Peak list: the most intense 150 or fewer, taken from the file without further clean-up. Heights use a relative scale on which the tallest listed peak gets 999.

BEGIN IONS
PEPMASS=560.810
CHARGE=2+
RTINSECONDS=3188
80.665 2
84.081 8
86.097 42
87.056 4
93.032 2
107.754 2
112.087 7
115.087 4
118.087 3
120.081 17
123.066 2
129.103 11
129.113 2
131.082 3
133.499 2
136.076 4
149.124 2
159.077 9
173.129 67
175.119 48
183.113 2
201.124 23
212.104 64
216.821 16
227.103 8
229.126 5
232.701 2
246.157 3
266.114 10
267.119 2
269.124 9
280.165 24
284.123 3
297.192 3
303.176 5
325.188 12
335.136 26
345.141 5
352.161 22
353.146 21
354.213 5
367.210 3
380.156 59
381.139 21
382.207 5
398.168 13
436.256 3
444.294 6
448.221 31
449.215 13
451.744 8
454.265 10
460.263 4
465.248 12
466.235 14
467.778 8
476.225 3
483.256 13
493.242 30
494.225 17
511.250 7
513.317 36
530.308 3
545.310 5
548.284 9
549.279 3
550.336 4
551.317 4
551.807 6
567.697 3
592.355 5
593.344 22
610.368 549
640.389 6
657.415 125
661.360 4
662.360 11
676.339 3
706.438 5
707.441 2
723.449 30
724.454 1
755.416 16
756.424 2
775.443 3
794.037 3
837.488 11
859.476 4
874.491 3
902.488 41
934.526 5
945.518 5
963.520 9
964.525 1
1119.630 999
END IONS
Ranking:
- EGPNIPPIQR, secure
Calculated mass: 1119.6037 Da
Cleavages seen: 7 of 9
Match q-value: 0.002
Protein's organism: Homo sapiens
Measured neutral mass: 1119.605 Da
Annotated peaks: 86.10 (imm L/I), 87.06 (imm N), 112.09 (imm R-NH3), 129.11 (imm R), 159.08 (a2), 175.12 (y1), 266.11 (b3-H2O), 267.12 (b3-H2O+i), 269.12 (int GPN), 284.12 (b3), 303.18 (y2), 325.19 (int PNI), 380.16 (b4-H2O), 381.14 (b4-NH3), 382.21 (int GPNI), 398.17 (b4), 436.26 (int PPIQ), 467.78 (y8^2), 483.26 (a5), 493.24 (b5-H2O), 494.23 (b5-NH3), 511.25 (b5), 513.32 (y4), 551.81 (parent-H2O^2), 593.34 (y5-NH3), 610.37 (y5), 706.44 (y6-NH3), 707.44 (y6-NH3+i), 723.45 (y6), 724.45 (y6+i), 837.49 (y7)

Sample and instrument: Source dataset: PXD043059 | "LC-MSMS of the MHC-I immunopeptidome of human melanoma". Taxonomy: Homo sapiens. Experimental condition: extract: MHC class I immunoprecipitated peptides. Digestion enzyme: none used. Instrument | orbitrap.